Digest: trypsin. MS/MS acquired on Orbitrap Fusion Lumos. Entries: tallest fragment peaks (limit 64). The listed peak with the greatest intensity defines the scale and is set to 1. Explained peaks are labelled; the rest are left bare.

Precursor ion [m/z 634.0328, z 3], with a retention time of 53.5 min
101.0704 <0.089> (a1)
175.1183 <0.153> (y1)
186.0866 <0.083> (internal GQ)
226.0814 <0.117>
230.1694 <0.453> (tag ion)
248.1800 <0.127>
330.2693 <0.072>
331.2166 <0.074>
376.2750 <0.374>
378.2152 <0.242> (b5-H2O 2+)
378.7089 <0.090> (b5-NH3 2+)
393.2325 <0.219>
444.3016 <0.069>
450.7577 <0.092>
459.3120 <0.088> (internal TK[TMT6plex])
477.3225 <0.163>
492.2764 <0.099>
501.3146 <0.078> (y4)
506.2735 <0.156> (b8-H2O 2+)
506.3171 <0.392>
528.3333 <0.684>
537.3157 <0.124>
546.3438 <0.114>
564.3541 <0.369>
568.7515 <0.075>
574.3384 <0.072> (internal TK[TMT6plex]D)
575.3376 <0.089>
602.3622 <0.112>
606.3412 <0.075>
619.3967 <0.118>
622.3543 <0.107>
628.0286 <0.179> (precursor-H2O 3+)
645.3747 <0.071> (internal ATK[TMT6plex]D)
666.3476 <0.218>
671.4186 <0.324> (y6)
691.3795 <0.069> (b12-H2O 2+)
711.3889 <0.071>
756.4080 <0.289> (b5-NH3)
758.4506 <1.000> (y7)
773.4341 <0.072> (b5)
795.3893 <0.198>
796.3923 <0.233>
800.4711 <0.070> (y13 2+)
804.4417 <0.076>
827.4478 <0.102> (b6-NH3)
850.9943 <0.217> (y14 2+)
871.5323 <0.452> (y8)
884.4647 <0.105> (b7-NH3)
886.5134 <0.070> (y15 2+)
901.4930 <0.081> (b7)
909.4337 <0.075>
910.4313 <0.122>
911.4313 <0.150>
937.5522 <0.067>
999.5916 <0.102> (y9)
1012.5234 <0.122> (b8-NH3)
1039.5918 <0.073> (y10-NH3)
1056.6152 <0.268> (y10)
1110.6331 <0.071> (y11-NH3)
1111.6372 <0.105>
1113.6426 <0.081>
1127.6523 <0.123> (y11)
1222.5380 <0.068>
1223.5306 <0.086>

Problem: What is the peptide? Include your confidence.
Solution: QATK[TMT6plex]DAGQISGLNVLR (99%)

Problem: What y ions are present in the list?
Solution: y1, y4, y6, y7, y8, y9, y10, y11, y13, y14 and y15.

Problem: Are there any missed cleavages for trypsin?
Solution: Cleavage did not occur after K4; the total is 1.

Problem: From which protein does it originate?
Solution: Stress-70 protein, mitochondrial (HSPA9, A0ABI7Z9Y6), residues 203 to 218.

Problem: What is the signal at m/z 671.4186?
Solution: The signal at m/z 671.4186 is annotated y6: the last 6 residues (GLNVLR), charge 1+.